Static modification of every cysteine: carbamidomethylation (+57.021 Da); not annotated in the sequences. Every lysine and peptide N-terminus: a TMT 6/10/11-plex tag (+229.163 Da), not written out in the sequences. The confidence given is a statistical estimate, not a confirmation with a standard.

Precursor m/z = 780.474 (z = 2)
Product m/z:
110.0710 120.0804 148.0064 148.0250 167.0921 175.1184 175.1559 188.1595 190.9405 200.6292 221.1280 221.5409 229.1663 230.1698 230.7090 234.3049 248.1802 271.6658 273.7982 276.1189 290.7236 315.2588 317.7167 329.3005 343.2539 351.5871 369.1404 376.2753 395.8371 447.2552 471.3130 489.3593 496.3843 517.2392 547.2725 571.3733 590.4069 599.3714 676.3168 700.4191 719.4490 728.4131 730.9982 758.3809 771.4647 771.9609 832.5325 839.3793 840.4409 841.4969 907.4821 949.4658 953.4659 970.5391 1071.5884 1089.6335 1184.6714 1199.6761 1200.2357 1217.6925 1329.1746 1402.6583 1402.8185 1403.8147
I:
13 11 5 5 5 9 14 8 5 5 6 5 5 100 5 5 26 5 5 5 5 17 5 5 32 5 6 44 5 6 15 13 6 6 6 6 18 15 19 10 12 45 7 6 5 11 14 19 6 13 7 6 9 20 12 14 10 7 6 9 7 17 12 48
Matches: {"LQQEIETLK": "confident"}
Molecular formula: C64[13C]8H124N14[15N]2O21; Share of listed intensity explained: 54%; Cleavages seen: 8 of 8; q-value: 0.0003; Protein: Coiled-coil domain-containing protein 93 (Ccdc93, Q7TQK5); Protein positions: 414-422; Measured neutral mass: 1558.933 Da; Order not fixed by the main ion series: none
Assignments: 230.1698: whole tag | 315.2588: a1+ | 343.2539: b1+ | 376.2753: y1+ | 471.3130: b2+ | 489.3593: y2+ | 571.3733: a3+ | 590.4069: y3+ | 599.3714: b3+ | 700.4191: a4+ | 719.4490: y4+ | 728.4131: b4+ | 771.4647: parent-H2O++ | 771.9609: parent-NH3++ | 832.5325: y5+ | 841.4969: b5+ | 970.5391: b6+ | 1071.5884: b7+ | 1089.6335: y7+ | 1184.6714: b8+ | 1199.6761: y8-H2O+ | 1217.6925: y8+

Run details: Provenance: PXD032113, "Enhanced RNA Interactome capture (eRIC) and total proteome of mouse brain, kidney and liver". Sampled organism(s): Mus musculus. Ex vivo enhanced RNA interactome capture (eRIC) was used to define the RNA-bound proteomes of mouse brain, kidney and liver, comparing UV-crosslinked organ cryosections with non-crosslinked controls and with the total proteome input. The sample: strain: C57BL/6J; genotype: wild type. Enzymatic digestion was performed using trypsin. Spectra from Orbitrap Fusion Lumos.